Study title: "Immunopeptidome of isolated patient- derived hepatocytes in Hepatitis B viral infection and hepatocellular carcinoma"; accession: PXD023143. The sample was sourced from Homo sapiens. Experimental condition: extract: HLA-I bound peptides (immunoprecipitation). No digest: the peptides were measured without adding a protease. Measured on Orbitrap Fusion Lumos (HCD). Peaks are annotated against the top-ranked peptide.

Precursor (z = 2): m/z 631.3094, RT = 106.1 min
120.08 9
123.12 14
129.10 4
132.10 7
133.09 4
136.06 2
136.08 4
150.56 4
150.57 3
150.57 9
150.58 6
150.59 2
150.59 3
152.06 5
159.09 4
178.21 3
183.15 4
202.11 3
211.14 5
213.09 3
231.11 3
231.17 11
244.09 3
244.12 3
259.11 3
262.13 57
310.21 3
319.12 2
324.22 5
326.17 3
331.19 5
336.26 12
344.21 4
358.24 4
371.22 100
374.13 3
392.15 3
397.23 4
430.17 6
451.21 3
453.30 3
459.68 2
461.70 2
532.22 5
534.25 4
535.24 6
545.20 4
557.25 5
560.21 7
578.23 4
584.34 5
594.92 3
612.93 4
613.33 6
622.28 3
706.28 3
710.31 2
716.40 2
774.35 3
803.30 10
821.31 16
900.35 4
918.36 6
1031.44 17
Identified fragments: 120.08 (Imm-F); 132.10 (y1); 159.09 (Imm-W); 231.17 (y2); 259.11 (b2-H2O); 310.21 (internal-PLV); 326.17 (internal-DPL); 374.13 (b3-H2O); 392.15 (b3); 430.17 (internal-DWQ); 545.20 (internal-DWQD); 560.21 (b4-H2O); 578.23 (b4); 706.28 (b5); 803.30 (b6-H2O); 821.31 (b6); 900.35 (b7-H2O); 918.36 (b7); 1031.44 (b8)
Proposed peptide: EFDWQDPLVL
Certainty: confident, 99%
Alternative assignments: none
Formula: C60H84N12O18; Monoisotopic mass: 1260.6027 Da; Precursor error: +1.3 ppm; Matched intensity: 26%; Bond coverage: 7 of 9; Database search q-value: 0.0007; Source protein: Glutaryl-CoA dehydrogenase, mitochondrial (GCDH, Q92947); Location: 47-56; Order not shown by the fragments: E1-D3